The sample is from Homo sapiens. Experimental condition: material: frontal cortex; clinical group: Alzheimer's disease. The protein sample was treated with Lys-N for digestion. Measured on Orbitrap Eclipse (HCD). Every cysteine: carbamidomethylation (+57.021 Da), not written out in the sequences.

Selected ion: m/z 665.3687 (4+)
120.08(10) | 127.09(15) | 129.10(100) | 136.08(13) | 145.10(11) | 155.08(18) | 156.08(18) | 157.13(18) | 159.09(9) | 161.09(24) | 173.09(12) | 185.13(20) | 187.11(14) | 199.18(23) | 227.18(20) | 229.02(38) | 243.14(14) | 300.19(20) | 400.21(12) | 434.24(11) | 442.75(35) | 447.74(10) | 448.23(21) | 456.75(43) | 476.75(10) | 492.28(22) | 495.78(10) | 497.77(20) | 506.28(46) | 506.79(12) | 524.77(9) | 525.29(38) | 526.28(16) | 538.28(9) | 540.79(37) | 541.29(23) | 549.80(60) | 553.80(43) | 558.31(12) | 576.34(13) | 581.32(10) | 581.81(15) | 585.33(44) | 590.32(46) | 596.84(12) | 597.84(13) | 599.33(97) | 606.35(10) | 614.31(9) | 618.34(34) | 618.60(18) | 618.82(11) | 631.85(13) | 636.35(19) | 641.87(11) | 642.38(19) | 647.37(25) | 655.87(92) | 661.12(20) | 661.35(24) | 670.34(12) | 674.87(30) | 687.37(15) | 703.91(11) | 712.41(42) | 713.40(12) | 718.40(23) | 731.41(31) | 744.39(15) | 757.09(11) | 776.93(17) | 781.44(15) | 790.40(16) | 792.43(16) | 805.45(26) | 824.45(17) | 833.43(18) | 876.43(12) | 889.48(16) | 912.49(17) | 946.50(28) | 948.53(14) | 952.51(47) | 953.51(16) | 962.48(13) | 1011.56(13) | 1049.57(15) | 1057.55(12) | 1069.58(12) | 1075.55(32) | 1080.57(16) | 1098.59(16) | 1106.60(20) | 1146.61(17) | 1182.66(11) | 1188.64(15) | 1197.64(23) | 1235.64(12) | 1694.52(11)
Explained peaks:
y2 +AA: 161.09
y8: 718.40
y10 +PH: 952.51
y11 +P: 1049.57
y11^2: 525.29
y12 +G: 1106.60
y12^2: 553.80
y13 +E: 1235.64
y14^2 +L: 674.87
y15^2 +L: 731.41
y17^2 +SV: 824.45
b7^2: 400.21
b8 +L: 912.49
b8^2: 456.75
b9 +V: 1011.56
b9^2: 506.28
b10 +S: 1098.59
b10^2: 549.80
b11 +V: 1197.64
b11^2: 599.33
b12^2 +L: 655.87
b13^2 +L: 712.41
b14^2 +E: 776.93
b15^2 +G: 805.45
b8-H2O^2: 447.74
b8-NH3^2: 448.23
b9-NH3^2: 497.77
b10-H2O: 1080.57
b10-H2O^2: 540.79
b10-NH3^2: 541.29
b11-H2O^2: 590.32
b12-NH3^2: 647.37
b13-NH3^2: 703.91
parent-NH3^4: 661.12
int(GP-CO): 127.09
int(TA-CO): 145.10
int(GP): 155.08
int(AL-CO): 157.13
int(TA): 173.09
int(AL): 185.13
int(VS): 187.11
int(LL-CO): 199.18
int(LL): 227.18
int(LE): 243.14
int(LVS): 300.19
Possible peptides:
- KNSDRTPLVSVLLEGPPHSGKTALAA - probable, 90%
Mods: none | Molecular formula: C116H196N34O37 | Monoisotopic mass: 2657.4501 Da | Precursor mass error: -1.6 ppm | Matched intensity: 56% | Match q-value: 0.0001